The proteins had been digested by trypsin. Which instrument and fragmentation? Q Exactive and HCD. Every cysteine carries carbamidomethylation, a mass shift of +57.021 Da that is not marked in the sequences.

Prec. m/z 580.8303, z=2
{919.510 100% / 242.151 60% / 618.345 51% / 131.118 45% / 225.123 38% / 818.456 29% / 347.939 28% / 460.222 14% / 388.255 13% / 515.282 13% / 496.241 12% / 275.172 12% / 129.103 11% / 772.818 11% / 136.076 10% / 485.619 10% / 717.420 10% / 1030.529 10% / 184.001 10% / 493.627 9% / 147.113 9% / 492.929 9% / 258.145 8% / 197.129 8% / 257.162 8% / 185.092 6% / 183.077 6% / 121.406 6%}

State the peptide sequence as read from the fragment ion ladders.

Neutral precursor mass: 1159.646 Da, from m/z 580.8303 at charge 2+.

For the y series, read from the C-terminus and start from water plus a proton (19.018):
y1 147.113: +128.095 = K
y2 275.172: +128.059 = Q
y3 388.255: +113.083 = L/I
y5 618.345: +230.090 = perhaps E + T, or M + V (order unknown)
y6 717.420: +99.075 = V
y7 818.456: +101.036 = T
y8 919.510: +101.054 = T
End of the y ladder to MH+: 241.14 = perhaps L/I + Q (order unknown)

Sequence with mass gaps: (241.14 Da)TTV(230.090 Da)LQK. Any L could be I.

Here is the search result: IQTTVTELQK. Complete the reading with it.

IQ weighs 241.143, for the gap of 241.14.
TE weighs 230.090, for the gap of 230.090.
Total: 1159.645 Da calculated, 1159.646 Da from the precursor.

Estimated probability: 99%
Assigned peaks:
919.510 → y_8
242.151 → b_2
618.345 → y_5
225.123 → b_2-NH3
818.456 → y_7
388.255 → y_3
515.282 → y_9-H2O++
275.172 → y_2
129.103 → y_1-H2O
717.420 → y_6
147.113 → y_1
258.145 → y_2-NH3
257.162 → y_2-H2O